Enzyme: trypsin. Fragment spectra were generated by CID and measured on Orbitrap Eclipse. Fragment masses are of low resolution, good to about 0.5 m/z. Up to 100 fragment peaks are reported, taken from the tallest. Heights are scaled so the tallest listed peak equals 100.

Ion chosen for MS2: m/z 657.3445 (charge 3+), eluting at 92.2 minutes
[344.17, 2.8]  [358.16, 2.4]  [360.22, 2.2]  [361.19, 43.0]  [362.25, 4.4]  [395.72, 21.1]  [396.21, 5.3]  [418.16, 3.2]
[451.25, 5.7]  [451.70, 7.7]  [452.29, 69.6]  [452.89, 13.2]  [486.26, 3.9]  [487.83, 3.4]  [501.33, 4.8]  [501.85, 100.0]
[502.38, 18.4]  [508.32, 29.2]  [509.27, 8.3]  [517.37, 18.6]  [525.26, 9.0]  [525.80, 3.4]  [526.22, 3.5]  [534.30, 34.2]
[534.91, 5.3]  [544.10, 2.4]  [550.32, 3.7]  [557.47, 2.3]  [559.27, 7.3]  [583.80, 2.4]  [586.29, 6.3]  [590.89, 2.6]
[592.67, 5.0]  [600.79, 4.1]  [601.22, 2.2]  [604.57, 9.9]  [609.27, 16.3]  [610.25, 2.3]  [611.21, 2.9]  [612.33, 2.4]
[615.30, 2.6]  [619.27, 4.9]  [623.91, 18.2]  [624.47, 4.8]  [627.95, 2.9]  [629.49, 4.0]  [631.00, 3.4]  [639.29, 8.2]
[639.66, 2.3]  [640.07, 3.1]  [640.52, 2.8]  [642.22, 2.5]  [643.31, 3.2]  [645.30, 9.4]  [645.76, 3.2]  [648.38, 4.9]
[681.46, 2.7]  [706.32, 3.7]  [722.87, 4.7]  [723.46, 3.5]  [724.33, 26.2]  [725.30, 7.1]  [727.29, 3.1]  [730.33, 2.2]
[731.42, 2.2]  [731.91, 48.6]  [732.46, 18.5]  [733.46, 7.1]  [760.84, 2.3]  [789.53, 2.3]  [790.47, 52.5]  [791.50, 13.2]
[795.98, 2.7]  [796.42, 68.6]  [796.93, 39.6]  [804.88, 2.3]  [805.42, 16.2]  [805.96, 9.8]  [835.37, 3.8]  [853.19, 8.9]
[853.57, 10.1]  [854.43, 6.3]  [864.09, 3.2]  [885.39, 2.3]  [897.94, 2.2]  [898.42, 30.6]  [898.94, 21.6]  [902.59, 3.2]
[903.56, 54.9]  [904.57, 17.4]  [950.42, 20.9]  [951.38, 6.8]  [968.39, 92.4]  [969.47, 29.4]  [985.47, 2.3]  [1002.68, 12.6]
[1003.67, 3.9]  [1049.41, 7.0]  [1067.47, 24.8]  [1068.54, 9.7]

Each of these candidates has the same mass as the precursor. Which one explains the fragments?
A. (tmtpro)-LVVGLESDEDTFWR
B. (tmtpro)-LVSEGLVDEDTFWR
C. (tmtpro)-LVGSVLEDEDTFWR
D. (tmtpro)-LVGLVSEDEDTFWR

Candidate B. Looking at matched b and y ions, we get 12 for A, 18 for B, 12 for C and 13 for D.

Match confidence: 0.99
Fragment assignments: 501.85 (b7^2) | 968.39 (y7) | 452.29 (b6^2) | 796.42 (b12-H2O^2) | 903.56 (b6) | 790.47 (b5) | 731.91 (b11^2) | 361.19 (y2) | 534.30 (y8^2) | 898.42 (b13^2) | 969.47 (y7 M+1) | 508.32 (y3) | 724.33 (y5) | 1067.47 (y8) | 395.72 (b5^2) | 950.42 (y7-H2O) | 517.37 (b2) | 623.91 (b9^2) | 904.57 (b6 M+1) | 609.27 (y4) | 805.42 (b12^2) | 791.50 (b5 M+1) | 1002.68 (b7) | 1068.54 (y8 M+1) | 525.26 (y8-H2O^2) | 509.27 (y3 M+1) | 725.30 (y5 M+1) | 619.27 (y10^2) | 362.25 (y2 M+1) | 1003.67 (b7 M+1) | 835.37 (y6-H2O) | 706.32 (y5-H2O) | 727.29 (y12^2)